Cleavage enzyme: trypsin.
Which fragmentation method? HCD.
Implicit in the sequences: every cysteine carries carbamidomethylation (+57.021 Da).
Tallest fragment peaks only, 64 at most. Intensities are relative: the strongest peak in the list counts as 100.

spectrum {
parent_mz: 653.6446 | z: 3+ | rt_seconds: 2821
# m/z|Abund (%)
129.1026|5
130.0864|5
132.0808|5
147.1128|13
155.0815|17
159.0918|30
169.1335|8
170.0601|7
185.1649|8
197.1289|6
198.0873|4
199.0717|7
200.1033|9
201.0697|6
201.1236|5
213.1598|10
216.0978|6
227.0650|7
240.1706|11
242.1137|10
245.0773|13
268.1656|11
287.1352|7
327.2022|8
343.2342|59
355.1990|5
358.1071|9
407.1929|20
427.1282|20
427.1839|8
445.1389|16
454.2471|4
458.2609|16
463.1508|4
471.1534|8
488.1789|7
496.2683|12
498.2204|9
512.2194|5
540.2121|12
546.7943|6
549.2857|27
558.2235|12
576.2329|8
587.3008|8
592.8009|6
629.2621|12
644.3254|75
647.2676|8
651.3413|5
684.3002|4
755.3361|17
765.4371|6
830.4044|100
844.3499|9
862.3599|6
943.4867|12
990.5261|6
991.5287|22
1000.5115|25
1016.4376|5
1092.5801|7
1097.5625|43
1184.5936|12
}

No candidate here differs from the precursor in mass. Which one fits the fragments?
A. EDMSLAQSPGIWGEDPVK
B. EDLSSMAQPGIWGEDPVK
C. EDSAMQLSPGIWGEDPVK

A (EDMSLAQSPGIWGEDPVK). A count of matched b and y ions gives 18 for A, 13 for B and 15 for C.

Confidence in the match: firm
Fragment matches: y1-H2O at 129.10; y1-NH3 at 130.09; y1 at 147.11; int PG at 155.08; imm(W) at 159.09; int PV-CO at 169.13; int PV at 197.13; int QS-H2O at 198.09; int AQ at 200.10; int SL at 201.12; int QS at 216.10; b2-H2O at 227.07; int SPG at 242.11; b2 at 245.08; int PGI at 268.17; int AQS at 287.14; y3 at 343.23; int SPGI at 355.20; b3-H2O at 358.11; y7-NH3++ at 407.19; b4-H2O at 445.14; int PGIW at 454.25; y4 at 458.26; b4 at 463.15; int WGED at 488.18; y10++ at 549.29; b5-H2O at 558.22; b5 at 576.23; y5 at 587.30; y11++ at 592.80; b6-H2O at 629.26; y6 at 644.33; b6 at 647.27; y7 at 830.40; b8-H2O at 844.35; b8 at 862.36; y8 at 943.49; y9 at 1000.51; b10 at 1016.44; y10 at 1097.56; y11 at 1184.59